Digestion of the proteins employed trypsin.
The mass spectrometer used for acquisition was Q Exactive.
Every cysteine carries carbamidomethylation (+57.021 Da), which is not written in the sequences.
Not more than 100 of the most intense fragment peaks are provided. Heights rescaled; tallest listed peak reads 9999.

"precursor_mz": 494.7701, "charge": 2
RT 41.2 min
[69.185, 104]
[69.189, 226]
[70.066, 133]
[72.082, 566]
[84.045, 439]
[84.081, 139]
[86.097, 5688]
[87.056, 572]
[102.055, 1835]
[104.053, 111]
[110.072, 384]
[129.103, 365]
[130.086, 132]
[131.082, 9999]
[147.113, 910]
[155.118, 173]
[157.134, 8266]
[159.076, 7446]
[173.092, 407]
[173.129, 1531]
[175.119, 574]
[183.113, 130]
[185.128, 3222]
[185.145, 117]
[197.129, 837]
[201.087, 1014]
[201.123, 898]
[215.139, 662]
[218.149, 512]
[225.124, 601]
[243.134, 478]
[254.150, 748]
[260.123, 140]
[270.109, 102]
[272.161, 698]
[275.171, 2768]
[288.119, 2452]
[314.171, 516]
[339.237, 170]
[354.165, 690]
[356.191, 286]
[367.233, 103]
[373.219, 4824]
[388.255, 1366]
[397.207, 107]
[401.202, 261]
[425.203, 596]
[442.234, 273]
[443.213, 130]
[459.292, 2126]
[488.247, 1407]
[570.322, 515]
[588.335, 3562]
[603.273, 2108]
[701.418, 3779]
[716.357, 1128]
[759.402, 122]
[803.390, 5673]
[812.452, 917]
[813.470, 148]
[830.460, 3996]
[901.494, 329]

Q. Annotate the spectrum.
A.
147.113  y1 +K
218.149  y2 +A
275.171  y3 +G
388.255  y4 +L
459.292  y5 +A
588.335  y6 +E
701.418  y7 +L
830.460  y8 +E
901.494  y9 +A
159.076  b2 +SA
288.119  b3 +E
401.202  b4 +L
129.103  y1-H2O
130.086  y1-NH3
201.123  y2-NH3
570.322  y6-H2O
812.452  y8-H2O
270.109  b3-H2O
131.082  a2
260.123  a3
157.134  int(AL-CO)
173.092  int(AE-CO)
185.128  int(AL)
201.087  int(AE)
215.139  int(EL-CO)
225.124  int(EL-H2O)
243.134  int(EL)
314.171  int(AEL)
443.213  int(AELE)
84.045  immonium E-H2O
84.081  immonium K-NH3
86.097  immonium L/I
102.055  immonium E

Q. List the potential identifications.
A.
1) SAELEALGAK (near certain, 99%)